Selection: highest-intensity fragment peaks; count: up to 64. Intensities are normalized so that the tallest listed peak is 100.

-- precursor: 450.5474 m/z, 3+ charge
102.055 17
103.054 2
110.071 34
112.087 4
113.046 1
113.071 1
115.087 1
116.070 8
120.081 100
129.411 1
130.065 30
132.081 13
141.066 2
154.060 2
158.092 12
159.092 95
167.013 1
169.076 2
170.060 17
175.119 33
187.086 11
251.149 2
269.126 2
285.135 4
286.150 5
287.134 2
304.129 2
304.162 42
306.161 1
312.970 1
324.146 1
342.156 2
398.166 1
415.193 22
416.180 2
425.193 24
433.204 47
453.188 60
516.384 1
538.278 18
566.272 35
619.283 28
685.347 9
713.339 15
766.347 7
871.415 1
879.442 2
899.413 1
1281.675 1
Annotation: y1+ +R at 175.12 | y2+ +E at 304.16 | y3+ +E at 433.20 | y4+ +W at 619.28 | y5+ +F at 766.35 | y6+ +L at 879.44 | y1-NH3+ at 158.09 | y2-H2O+ at 286.15 | y2-NH3+ at 287.13 | y3-H2O+ at 415.19 | y3-NH3+ at 416.18 | b4-H2O+ at 453.19 | b5-H2O+ at 566.27 | b6-H2O+ at 713.34 | b7-H2O+ at 899.41 | a1+ at 102.06 | int. HL at 251.15 | int. FH at 285.14 | int. GFH at 342.16 | imm(H) at 110.07 | imm(R-NH3) at 112.09 | imm(F) at 120.08 | imm(W) at 159.09
Proposed sequence: EGFHLFWEER
ID confidence: 99%
Explained intensity: 79% | Bond coverage: 6 of 9 | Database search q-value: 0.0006 | Order taken from the database: E1-H4

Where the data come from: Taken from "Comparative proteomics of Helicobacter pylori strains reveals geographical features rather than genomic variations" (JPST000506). The sample: organism: Helicobacter pylori. Peptides were generated by digestion with trypsin.